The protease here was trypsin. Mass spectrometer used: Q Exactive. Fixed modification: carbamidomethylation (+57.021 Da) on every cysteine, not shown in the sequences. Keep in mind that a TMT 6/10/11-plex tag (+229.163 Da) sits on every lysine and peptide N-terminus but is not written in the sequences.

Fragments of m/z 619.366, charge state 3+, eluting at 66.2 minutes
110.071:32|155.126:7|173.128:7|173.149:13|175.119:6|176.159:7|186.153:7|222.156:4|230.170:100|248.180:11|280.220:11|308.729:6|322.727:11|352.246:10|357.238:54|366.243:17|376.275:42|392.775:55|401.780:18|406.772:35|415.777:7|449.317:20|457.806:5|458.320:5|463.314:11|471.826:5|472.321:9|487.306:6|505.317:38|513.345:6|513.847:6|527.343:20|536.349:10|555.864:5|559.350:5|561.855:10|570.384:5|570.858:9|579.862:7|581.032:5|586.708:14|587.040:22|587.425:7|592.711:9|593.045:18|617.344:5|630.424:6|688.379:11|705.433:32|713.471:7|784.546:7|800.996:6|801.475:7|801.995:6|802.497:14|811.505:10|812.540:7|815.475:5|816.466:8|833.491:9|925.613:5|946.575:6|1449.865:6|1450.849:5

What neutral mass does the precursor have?
Applying (m/z − 1.00728) × 3 yields 1855.076 Da.

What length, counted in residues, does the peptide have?
Residues: 10.

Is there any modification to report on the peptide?
Yes. Present: phosphorylation on S3.

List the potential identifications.
KGS[Phospho]VLQSIEK (very strong, 99%)

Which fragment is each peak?
cleaved tag 230.170 | b2^2+ 322.727 | b3-H3PO4^2+ 357.238 | y1 376.275 | b4-H3PO4^2+ 406.772 | b5-H3PO4^2+ 463.314 | y2-H2O 487.306 | y2 505.317 | b6-H3PO4^2+ 527.343 | b7-H3PO4^2+ 570.858 | parent-H3PO4^3+ 586.708 | parent-H3PO4^3+ M+1 587.040 | b1 587.425 | y4 705.433 | b3-H3PO4 713.471 | b4-H3PO4 812.540 | y5-H2O 815.475 | y5-NH3 816.466 | y5 833.491 | b5-H3PO4 925.613 | y6 946.575

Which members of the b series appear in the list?
b1 and b2.